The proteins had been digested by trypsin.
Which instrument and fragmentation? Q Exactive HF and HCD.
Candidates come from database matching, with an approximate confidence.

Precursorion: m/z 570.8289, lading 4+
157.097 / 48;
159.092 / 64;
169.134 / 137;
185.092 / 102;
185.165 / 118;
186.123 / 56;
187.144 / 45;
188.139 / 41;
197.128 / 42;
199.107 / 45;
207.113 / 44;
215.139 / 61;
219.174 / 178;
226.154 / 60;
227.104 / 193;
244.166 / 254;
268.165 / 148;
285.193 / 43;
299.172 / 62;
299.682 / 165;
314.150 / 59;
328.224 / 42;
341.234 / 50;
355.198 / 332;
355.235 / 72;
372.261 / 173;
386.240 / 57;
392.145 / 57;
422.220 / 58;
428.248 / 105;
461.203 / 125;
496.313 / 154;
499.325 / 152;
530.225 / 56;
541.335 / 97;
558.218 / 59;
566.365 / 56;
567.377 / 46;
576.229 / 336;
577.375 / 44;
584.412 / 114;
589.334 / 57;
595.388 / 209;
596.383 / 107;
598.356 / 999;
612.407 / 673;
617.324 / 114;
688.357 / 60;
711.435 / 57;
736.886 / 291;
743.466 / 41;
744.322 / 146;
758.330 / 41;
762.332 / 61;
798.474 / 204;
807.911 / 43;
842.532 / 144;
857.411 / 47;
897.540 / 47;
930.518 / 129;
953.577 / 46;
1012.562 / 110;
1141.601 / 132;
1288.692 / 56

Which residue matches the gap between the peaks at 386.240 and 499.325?
The distance between the peaks is 113.085, which fits the residue mass of leucine or isoleucine (L/I), 113.084.

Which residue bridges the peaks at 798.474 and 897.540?
A difference of 99.066 is observed; it matches valine (V), residue mass 99.068.

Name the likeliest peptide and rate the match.
1. GVKTLLPVPSFEDVSIPEKPK (0.99)

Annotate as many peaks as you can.
- y5, 598.36
- b6, 612.41
- PSFED internal, 576.23
- PEK internal, 355.20
- y13++, 736.89
- y2, 244.17
- b6-NH3, 595.39
- y7, 798.47
- PE internal, 227.10
- y3, 372.26
- y5++, 299.68
- b5, 499.33
- b3-NH3, 268.17
- PV-CO internal, 169.13
- y10, 1141.60
- PSFE internal, 461.20
- a6, 584.41
- y9, 1012.56
- PS internal, 185.09
- b7++, 355.24
- TL internal, 215.14
- y2-H2O, 226.15
- y12++, 688.36
- FED internal, 392.15
- y6, 711.44
- b4, 386.24
- y11, 1288.69
- b2, 157.10
- y8, 897.54
- TL-CO internal, 187.14
- PE-CO internal, 199.11
- b3, 285.19
- PV internal, 197.13
- TLL internal, 328.22

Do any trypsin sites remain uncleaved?
1 missed: after K3.